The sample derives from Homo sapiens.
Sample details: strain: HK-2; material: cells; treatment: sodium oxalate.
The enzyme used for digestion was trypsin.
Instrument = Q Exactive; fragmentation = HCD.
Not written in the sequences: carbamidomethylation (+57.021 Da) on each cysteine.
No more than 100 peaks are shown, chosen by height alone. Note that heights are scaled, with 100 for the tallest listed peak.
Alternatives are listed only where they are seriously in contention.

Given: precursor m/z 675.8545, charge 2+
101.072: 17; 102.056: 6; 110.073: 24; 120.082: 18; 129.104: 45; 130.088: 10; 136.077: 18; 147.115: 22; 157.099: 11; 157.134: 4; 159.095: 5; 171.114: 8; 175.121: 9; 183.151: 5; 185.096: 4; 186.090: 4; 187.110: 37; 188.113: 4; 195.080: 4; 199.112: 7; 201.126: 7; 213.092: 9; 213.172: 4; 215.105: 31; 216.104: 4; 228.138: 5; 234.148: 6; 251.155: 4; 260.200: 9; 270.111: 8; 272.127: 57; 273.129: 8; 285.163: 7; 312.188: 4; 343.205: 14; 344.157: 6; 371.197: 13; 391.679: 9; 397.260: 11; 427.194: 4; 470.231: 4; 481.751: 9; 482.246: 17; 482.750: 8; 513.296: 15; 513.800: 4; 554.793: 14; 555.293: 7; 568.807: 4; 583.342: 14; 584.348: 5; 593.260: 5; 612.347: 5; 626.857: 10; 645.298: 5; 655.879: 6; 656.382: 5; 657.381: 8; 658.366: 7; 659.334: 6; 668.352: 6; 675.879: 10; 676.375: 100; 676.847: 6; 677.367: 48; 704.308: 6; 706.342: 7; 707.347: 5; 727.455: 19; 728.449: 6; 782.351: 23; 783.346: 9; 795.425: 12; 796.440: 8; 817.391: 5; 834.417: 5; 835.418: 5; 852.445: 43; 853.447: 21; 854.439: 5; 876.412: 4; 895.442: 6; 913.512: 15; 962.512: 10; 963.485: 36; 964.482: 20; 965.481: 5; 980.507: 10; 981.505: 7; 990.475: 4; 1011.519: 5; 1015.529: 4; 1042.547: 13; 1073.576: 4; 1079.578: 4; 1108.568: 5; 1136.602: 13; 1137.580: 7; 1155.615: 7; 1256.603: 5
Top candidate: DVGVQGPDWHLK (prob. 99%)
Modified residues: none; Error: +16.0 ppm; Intensity explained: 50%; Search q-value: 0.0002; Source protein: Neuroblast differentiation-associated protein AHNAK (AHNAK, Q09666); Taxon: Homo sapiens; Measured neutral mass: 1349.694 Da; Cleavage: one end was not made by the enzyme; Order taken from the database: D1-V2, P7-D8
Peaks accounted for: Imm-Q at 101.072, Imm-H at 110.073, y1-H2O at 129.104, y1-NH3 at 130.088, y1 at 147.115, internal VG at 157.099, Imm-W at 159.095, internal PD-CO at 185.096, internal QG at 186.090, a2 at 187.110, a2 M+1 at 188.113, internal PD at 213.092, b2 at 215.105, internal VQ at 228.138, internal HL at 251.155, y2 at 260.200, internal GPD at 270.111, b3 at 272.127, b3 M+1 at 273.129, a4 at 343.205, b4 at 371.197, y3 at 397.260, y8-H2O^2 at 481.751, y8-NH3^2 at 482.246, y8-NH3^2 M+1 at 482.750, y10^2 at 568.807, y4 at 583.342, y4 M+1 at 584.348, y6 at 795.425, y7-NH3 at 835.418, y7 at 852.445, y7 M+1 at 853.447, y8-NH3 at 963.485, y8-NH3 M+1 at 964.482, y8-NH3 M+2 at 965.481, y8 at 980.507, y8 M+1 at 981.505, y9 at 1079.578, y10 at 1136.602